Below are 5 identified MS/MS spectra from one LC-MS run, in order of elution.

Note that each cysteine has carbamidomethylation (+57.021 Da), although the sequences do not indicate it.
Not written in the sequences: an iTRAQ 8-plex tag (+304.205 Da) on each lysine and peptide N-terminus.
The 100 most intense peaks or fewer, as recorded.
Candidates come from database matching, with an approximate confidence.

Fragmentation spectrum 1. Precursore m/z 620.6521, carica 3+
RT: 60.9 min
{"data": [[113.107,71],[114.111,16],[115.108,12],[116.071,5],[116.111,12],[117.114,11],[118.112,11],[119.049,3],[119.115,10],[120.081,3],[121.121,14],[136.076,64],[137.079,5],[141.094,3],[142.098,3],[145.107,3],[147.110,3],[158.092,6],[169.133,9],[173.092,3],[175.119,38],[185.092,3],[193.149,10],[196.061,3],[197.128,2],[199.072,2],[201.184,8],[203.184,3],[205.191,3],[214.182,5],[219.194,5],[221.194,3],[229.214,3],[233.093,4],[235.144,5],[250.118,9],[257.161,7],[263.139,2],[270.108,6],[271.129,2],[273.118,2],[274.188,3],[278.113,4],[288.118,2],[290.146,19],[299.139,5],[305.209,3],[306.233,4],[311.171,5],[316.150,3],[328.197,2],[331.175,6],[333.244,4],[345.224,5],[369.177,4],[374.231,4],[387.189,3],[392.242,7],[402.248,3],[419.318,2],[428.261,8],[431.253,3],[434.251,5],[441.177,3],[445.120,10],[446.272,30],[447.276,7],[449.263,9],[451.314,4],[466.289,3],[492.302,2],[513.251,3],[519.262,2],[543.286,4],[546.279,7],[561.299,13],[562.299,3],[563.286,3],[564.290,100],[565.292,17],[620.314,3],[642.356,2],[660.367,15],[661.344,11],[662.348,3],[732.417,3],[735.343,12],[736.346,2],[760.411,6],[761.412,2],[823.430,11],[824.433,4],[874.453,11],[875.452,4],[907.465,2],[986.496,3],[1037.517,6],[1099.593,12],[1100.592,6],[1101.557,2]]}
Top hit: SGDPVNYYVDTAVR
Conf.: very strong
Mods: only the fixed ones | Chemical formula: C75[13C]7H126N21[15N]O27 | Calculated mass: 1858.9368 Da | Error: -1.2 ppm | Observed mass: 1858.934 Da | Order not shown by the fragments: none
Annotated peaks: y1 (175.119); y2 (274.188); y3 (345.224); y4 (446.272); y5 (561.299); y6 (660.367); y7 (823.430); y8 (986.496); b1 (392.242); b2 (449.263); b3 (564.290); b4 (661.344); b5 (760.411); b6 (874.453); b7 (1037.517); y1-NH3 (158.092); y2-NH3 (257.161); y3-NH3 (328.197); y4-H2O (428.261); y5-H2O (543.286); y6-H2O (642.356); b2-H2O (431.253); b3-H2O (546.279); a5 (732.417); int. PV-CO (169.133); int. TA (173.092); int. PV (197.128); int. YV-CO (235.144); int. NY-CO (250.118); int. YV (263.139); int. GDP (270.108); int. NY (278.113); int. DTA (288.118); int. PVN (311.171); int. VDT (316.150); int. GDPV (369.177); int. VDTA (387.189); int. NYY (441.177); imm(Y) (136.076); cleaved tag (305.209); tag reporter (113.107); tag reporter (114.111); tag reporter (115.108); tag reporter (116.111); tag reporter (117.114); tag reporter (118.112); tag reporter (119.115); tag reporter (121.121); imm(Y) 13C (137.079); y4 13C (447.276); y5 13C (562.299); b3 13C (565.292); b4 13C (662.348); b5 13C (761.412); y7 13C (824.433); b6 13C (875.452)

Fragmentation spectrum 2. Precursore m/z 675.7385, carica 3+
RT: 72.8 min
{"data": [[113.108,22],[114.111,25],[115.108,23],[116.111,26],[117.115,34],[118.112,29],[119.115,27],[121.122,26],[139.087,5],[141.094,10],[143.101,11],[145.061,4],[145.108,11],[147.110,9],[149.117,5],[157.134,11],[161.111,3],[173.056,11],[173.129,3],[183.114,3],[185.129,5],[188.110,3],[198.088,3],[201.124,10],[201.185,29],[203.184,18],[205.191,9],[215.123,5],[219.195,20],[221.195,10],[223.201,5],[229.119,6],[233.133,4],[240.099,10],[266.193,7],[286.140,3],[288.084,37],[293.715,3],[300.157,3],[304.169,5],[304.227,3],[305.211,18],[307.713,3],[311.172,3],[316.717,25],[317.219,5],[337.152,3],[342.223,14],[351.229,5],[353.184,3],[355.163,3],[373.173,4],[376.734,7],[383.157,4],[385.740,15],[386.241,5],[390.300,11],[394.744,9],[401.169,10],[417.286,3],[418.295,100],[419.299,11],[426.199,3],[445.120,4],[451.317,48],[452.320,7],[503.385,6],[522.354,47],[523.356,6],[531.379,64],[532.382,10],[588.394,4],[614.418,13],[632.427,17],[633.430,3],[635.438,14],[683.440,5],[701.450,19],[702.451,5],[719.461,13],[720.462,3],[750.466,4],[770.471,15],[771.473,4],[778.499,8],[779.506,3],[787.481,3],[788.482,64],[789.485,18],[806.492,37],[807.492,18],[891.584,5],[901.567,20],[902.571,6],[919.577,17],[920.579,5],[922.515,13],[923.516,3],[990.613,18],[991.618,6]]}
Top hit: ILTSSLALN[+0.9840]GDLAK
Conf.: strong
Mods: deamidation on N9 | Chemical formula: C76[13C]14H157N21[15N]2O28 | Calculated mass: 2024.1979 Da | Error: -2.1 ppm | Observed mass: 2024.194 Da | Order not shown by the fragments: N9-G10
Annotated peaks: y1 (451.317); y2 (522.354); y3 (635.438); y4 (750.466); y6 (922.515); b1 (418.295); b2 (531.379); b3 (632.427); b4 (719.461); b5 (806.492); b6 (919.577); b7 (990.613); b3-H2O (614.418); b4-H2O (701.450); b5-H2O (788.482); b6-H2O (901.567); a1 (390.300); a2 (503.385); a5 (778.499); a6 (891.584); int. N[+0.9840]G-CO (145.061); int. LA-CO (157.134); int. N[+0.9840]G (173.056); int. SL-CO (173.129); int. SL-H2O (183.114); int. LA (185.129); int. SL (201.124); int. LN[+0.9840] (229.119); int. LN[+0.9840]G (286.140); int. N[+0.9840]GD (288.084); int. ALN[+0.9840] (300.157); int. LN[+0.9840]GD (401.169); cleaved tag (305.211); tag reporter (113.108); tag reporter (114.111); tag reporter (115.108); tag reporter (116.111); tag reporter (117.115); tag reporter (118.112); tag reporter (119.115); tag reporter (121.122); b1 13C (419.299); y1 13C (452.320); y2 13C (523.356); b2 13C (532.382); b3 13C (633.430); b4-H2O 13C (702.451); b4 13C (720.462); a5 13C (779.506); b5-H2O 13C (789.485); b5 13C (807.492); b6-H2O 13C (902.571); b6 13C (920.579); y6 13C (923.516); b7 13C (991.618)

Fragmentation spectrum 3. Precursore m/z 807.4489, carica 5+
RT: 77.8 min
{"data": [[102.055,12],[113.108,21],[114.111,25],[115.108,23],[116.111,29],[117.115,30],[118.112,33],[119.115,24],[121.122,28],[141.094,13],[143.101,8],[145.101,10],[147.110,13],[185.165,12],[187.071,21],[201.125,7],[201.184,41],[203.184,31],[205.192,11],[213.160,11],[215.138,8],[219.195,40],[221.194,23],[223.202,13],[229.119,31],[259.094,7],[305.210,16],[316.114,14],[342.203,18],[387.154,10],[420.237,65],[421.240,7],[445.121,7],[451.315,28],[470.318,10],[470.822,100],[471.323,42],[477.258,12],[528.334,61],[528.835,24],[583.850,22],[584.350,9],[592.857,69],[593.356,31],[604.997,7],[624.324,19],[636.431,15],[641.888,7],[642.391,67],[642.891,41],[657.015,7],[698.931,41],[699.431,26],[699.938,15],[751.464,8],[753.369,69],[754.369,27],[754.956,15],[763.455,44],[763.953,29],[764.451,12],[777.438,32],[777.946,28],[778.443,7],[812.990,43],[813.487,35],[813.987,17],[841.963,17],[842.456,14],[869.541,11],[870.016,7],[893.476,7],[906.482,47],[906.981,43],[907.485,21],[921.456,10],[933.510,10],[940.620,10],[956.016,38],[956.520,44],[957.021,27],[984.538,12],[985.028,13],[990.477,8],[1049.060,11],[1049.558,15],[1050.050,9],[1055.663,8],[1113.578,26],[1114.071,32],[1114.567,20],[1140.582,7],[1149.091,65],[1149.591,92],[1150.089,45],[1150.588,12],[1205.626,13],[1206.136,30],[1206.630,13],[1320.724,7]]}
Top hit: N[+0.9840]GFEPASLKEEVGEEAIVELVENGKK
Conf.: very strong
Mods: deamidation on N1 | Chemical formula: C151[13C]28H294N42[15N]4O57 | Calculated mass: 4032.2342 Da | Error: -6.5 ppm | Observed mass: 4032.208 Da | Order not shown by the fragments: P5-A6, S7-K9, V18-L20, V21-N23, G24-K25
Annotated peaks: y1 (451.315); y3 (940.620); y3^2+ (470.822); y6^2+ (641.888); b1 (420.237); b2 (477.258); b3 (624.324); b4 (753.369); b6 (921.456); b9^2+ (777.438); b10^2+ (841.963); b11^2+ (906.482); b12^2+ (956.016); b13^2+ (984.538); b14^2+ (1049.060); b15^2+ (1113.578); b16^2+ (1149.091); b17^2+ (1205.626); y5-NH3^2+ (583.850); b7-H2O (990.477); b16-NH3^2+ (1140.582); a6 (893.476); int. GEE (316.114); int. IVE (342.203); int. GEEA (387.154); imm(E) (102.055); cleaved tag (305.210); tag reporter (113.108); tag reporter (114.111); tag reporter (115.108); tag reporter (116.111); tag reporter (117.115); tag reporter (118.112); tag reporter (119.115); tag reporter (121.122); b1 13C (421.240); y3^2+ 13C (471.323); y5-NH3^2+ 13C (584.350); b4 13C (754.369); b9^2+ 13C (777.946); b9^2+ 13C2 (778.443); b10^2+ 13C (842.456); b11^2+ 13C (906.981); b11^2+ 13C2 (907.485); b12^2+ 13C (956.520); b12^2+ 13C2 (957.021); b13^2+ 13C (985.028); b14^2+ 13C (1049.558); b14^2+ 13C2 (1050.050); b15^2+ 13C (1114.071); b15^2+ 13C2 (1114.567); b16^2+ 13C (1149.591); b16^2+ 13C2 (1150.089); b16^2+ 13C3 (1150.588); b17^2+ 13C (1206.136); b17^2+ 13C2 (1206.630)

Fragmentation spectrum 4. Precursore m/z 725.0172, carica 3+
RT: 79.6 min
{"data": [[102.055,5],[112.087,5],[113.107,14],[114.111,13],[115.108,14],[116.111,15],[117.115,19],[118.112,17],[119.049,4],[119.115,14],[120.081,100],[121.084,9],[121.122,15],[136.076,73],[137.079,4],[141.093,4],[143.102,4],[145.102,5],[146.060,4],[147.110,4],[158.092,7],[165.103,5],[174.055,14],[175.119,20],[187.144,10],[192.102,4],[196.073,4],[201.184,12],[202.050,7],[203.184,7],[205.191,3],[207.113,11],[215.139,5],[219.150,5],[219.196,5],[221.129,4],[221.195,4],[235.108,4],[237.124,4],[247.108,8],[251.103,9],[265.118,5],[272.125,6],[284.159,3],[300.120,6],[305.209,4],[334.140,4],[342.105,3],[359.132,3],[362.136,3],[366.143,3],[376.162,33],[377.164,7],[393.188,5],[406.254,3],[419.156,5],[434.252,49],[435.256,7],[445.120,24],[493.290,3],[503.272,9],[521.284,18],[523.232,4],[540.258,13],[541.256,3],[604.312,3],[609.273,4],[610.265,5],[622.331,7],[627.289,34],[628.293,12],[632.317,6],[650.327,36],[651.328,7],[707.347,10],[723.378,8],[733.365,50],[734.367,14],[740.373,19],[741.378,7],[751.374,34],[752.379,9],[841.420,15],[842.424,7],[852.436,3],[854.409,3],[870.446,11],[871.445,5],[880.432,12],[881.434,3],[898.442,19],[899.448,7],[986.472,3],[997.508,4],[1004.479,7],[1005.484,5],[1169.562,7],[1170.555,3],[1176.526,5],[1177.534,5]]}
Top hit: ESETFVGDYTLSFW[+31.9898]R
Conf.: strong
Mods: dioxidation on W14 | Chemical formula: C92[13C]7H141N22[15N]O32 | Calculated mass: 2172.0318 Da | Error: -0.9 ppm | Observed mass: 2172.030 Da | Order not shown by the fragments: G7-D8
Annotated peaks: y1 (175.119); y2 (393.188); y3 (540.258); y4 (627.289); y5 (740.373); y6 (841.420); y7 (1004.479); y9 (1176.526); b1 (434.252); b2 (521.284); b3 (650.327); b4 (751.374); b5 (898.442); b6 (997.508); b8 (1169.562); y1-NH3 (158.092); y2-NH3 (376.162); y3-NH3 (523.232); y4-H2O (609.273); y4-NH3 (610.265); y7-H2O (986.472); b2-H2O (503.272); b3-H2O (632.317); b4-H2O (733.365); b5-H2O (880.432); a1 (406.254); a2 (493.290); a3 (622.331); a4 (723.378); a5 (870.446); int. TL-CO (187.144); int. SF-CO (207.113); int. TL (215.139); int. SF (235.108); int. YT-CO (237.124); int. YT-H2O (247.108); int. YT (265.118); int. VGD (272.125); int. FW[+31.9898] (366.143); imm(E) (102.055); imm(R-NH3) (112.087); imm(Y) (136.076); cleaved tag (305.209); tag reporter (113.107); tag reporter (114.111); tag reporter (115.108); tag reporter (116.111); tag reporter (117.115); tag reporter (118.112); tag reporter (119.115); tag reporter (121.122); imm(Y) 13C (137.079); y2-NH3 13C (377.164); b1 13C (435.256); y3 13C (541.256); y4 13C (628.293); b3 13C (651.328); b4-H2O 13C (734.367); y5 13C (741.378); b4 13C (752.379); y6 13C (842.424); a5 13C (871.445); b5-H2O 13C (881.434); b5 13C (899.448); y7 13C (1005.484); b8 13C (1170.555); y9 13C (1177.534)

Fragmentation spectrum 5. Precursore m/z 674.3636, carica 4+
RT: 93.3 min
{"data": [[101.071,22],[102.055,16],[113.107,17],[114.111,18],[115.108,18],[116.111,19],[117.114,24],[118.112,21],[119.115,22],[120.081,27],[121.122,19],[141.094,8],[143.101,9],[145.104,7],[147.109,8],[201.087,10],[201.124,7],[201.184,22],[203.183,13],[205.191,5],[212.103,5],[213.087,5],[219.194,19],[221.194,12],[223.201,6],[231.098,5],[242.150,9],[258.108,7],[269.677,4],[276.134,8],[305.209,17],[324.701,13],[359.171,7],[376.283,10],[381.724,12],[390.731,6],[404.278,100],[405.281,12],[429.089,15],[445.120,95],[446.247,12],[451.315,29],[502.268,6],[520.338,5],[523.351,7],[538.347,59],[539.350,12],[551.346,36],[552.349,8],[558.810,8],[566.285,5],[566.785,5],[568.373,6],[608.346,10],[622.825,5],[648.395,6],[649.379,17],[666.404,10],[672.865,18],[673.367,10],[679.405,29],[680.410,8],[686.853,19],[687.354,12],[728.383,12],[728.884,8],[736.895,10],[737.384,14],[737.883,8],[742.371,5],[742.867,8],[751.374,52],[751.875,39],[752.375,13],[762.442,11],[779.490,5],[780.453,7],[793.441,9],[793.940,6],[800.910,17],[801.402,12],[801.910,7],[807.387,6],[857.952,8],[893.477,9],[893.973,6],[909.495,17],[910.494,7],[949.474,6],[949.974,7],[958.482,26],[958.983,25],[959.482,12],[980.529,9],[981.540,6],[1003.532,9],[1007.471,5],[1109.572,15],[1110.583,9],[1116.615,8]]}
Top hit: VFQTEAELQEVISDLQSK and a sodium ion in place of a proton (+21.982 Da), position not fixed by the fragments
Conf.: strong
Observed mass: 2693.425 Da
Annotated peaks: y1 (451.315); y2 (538.347); y2^2+ (269.677); y3 (666.404); y4 (779.490); y6 (1003.532); y6^2+ (502.268); y7 (1116.615); y7^2+ (558.810); y8^2+ (608.346); y10^2+ (736.895); y11^2+ (793.441); y12^2+ (857.952); y13^2+ (893.477); b1 (404.278); b2 (551.346); b3 (679.405); b4 (780.453); b5 (909.495); b6 (980.529); b7 (1109.572); y2-H2O (520.338); y3-H2O (648.395); y3-NH3 (649.379); y3-H2O^2+ (324.701); y10-NH3^2+ (728.383); y14-NH3^2+ (949.474); b4-H2O (762.442); a1 (376.283); a2 (523.351); int. EA (201.087); int. IS (201.124); int. TE-H2O (213.087); int. TE (231.098); int. LQ (242.150); int. QE (258.108); int. FQ (276.134); imm(Q) (101.071); imm(E) (102.055); cleaved tag (305.209); tag reporter (113.107); tag reporter (114.111); tag reporter (115.108); tag reporter (116.111); tag reporter (117.114); tag reporter (118.112); tag reporter (119.115); tag reporter (121.122); b1 13C (405.281); y2 13C (539.350); b2 13C (552.349); b3 13C (680.410); y10-NH3^2+ 13C (728.884); y11^2+ 13C (793.940); y13^2+ 13C (893.973); b5 13C (910.494); y14-NH3^2+ 13C (949.974); b6 13C (981.540); b7 13C (1110.583)

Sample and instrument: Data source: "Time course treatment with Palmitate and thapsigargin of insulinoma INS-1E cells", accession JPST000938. This sample is of Rattus rattus origin. Peptides were generated by digestion with trypsin. The peptide ions were fragmented by HCD; the mass spectrometer was LTQ Orbitrap Velos.